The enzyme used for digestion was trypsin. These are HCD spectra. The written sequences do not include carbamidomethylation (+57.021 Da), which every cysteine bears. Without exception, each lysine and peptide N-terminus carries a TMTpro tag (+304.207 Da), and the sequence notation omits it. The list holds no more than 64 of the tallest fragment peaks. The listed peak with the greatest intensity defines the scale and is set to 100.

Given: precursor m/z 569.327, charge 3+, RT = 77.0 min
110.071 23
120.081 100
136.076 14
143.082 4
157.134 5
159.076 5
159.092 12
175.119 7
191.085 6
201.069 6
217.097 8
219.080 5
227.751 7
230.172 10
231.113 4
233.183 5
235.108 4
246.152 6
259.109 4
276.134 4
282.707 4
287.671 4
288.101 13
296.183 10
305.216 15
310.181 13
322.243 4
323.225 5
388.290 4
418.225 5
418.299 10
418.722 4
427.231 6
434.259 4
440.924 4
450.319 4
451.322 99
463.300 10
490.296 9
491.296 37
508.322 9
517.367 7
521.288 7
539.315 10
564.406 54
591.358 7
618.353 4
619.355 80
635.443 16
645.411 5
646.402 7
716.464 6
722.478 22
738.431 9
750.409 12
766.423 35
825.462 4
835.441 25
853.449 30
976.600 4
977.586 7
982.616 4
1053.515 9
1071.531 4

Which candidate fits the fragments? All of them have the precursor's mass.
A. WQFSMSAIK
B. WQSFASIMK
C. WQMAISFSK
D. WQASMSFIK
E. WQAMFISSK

Result: A, WQFSMSAIK. Count the b and y ions that match: 10 for A, 4 for B, 3 for C, 5 for D and 3 for E.

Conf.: near certain, 99%
Labelled peaks:
120.081 F immonium
159.076 int. SA
159.092 W immonium
191.085 int. SM-CO
201.069 int. SM-H2O
217.097 int. FS-H2O
219.080 int. SM
235.108 int. FS
276.134 int. QF
282.707 y2^2
305.216 whole tag
451.322 y1
463.300 a1
491.296 b1
564.406 y2
591.358 a2
619.355 b2
635.443 y3
722.478 y4
738.431 a3
766.423 b3
825.462 a4
835.441 b4-H2O
853.449 b4
1053.515 b6-H2O
1071.531 b6